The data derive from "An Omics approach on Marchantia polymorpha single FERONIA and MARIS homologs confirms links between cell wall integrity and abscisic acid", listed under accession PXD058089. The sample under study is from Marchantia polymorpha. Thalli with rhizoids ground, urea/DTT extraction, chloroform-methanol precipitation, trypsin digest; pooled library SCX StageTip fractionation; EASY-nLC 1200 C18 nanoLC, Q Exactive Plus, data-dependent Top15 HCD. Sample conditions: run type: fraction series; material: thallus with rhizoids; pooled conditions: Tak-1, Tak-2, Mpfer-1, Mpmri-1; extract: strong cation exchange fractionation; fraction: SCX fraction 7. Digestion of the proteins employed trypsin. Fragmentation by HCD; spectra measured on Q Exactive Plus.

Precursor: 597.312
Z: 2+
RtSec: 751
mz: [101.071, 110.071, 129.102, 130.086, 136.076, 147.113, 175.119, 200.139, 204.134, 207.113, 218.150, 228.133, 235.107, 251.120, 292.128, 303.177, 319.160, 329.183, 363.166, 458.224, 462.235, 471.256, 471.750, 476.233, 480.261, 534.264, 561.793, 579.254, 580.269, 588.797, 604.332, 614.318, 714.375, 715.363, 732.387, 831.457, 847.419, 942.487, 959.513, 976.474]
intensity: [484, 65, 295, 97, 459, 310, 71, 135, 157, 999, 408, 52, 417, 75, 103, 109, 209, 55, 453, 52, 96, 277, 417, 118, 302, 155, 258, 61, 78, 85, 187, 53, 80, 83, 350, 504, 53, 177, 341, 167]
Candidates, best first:
#1 AYQVQKEEAK, confident, 99%
Mods: none; Formula: C52H84N14O18; Monoisotopic mass: 1192.6088 Da; Cleavages seen: 8 of 9; Measured neutral mass: 1192.609 Da
Assigned peaks: immonium Q at 101.071, y1-H2O at 129.102, y1-NH3 at 130.086, immonium Y at 136.076, y1 at 147.113, y2-H2O at 200.139, a2 at 207.113, y2 at 218.150, internal QV at 228.133, b2 at 235.107, internal YQ at 292.128, y3-H2O at 329.183, b3 at 363.166, y4-H2O at 458.224, b4 at 462.235, y8-H2O^2 at 471.256, y8-NH3^2 at 471.750, y4 at 476.233, y8^2 at 480.261, y9^2 at 561.793, precursor-NH3^2 at 588.797, y5 at 604.332, y6-H2O at 714.375, y6-NH3 at 715.363, y6 at 732.387, y7 at 831.457, y8-NH3 at 942.487, y8 at 959.513, b8 at 976.474